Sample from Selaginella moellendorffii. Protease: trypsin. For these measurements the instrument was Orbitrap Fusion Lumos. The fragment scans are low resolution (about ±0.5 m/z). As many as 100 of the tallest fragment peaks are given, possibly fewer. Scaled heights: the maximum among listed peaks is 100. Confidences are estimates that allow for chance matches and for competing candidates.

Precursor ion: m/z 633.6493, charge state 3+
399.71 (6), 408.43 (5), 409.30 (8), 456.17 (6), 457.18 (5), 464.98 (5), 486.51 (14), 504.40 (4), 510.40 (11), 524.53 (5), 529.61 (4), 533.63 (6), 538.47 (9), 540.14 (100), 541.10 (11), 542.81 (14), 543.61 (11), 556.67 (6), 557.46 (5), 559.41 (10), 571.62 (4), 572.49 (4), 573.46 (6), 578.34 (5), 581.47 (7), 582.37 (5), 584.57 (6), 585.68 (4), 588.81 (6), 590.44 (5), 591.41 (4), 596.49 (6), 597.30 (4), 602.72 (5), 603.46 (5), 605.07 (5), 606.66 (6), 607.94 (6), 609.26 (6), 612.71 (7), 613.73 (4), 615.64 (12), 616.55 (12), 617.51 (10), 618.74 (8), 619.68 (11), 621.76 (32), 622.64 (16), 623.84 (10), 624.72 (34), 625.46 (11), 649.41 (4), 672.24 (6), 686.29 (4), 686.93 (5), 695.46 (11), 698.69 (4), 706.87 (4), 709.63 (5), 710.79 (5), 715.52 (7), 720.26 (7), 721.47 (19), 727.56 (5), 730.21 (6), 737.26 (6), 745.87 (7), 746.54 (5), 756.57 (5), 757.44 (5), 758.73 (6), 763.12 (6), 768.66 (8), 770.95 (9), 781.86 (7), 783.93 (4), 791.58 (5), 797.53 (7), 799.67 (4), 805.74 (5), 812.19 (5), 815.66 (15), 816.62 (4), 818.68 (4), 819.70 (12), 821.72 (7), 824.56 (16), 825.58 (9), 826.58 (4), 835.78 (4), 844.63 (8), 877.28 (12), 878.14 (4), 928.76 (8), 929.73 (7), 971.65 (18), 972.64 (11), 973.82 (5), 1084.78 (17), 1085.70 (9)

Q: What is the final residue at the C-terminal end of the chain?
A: Lysine (K).

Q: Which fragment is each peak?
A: y3+ +FDK 409.30; y4+ +T 510.40; y5+ +A 581.47; y7+ +DQ 824.56; y8+ +F 971.65; y8++ 486.51; y9+ +L 1084.78; y9++ 542.81; b7+ 815.66; b8+ +L 928.76; b9++ +F 538.47; b12++ +DQA 695.46; b14++ +TF 819.70; b15++ +D 877.28; b7-H2O+ 797.53; b7+ iso1 816.62; y7+ iso1 825.58; y8+ iso1 972.64; y9+ iso1 1085.70

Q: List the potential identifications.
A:
  EKVNNMVLFDQATFDK	0.99

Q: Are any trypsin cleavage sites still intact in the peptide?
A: n = 1; after K2.

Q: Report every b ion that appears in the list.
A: b7, b8, b9, b12, b14 and b15.

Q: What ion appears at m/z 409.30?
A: m/z 409.30 is assigned as y3+, that is, the last 3 residues (FDK), charge 1+.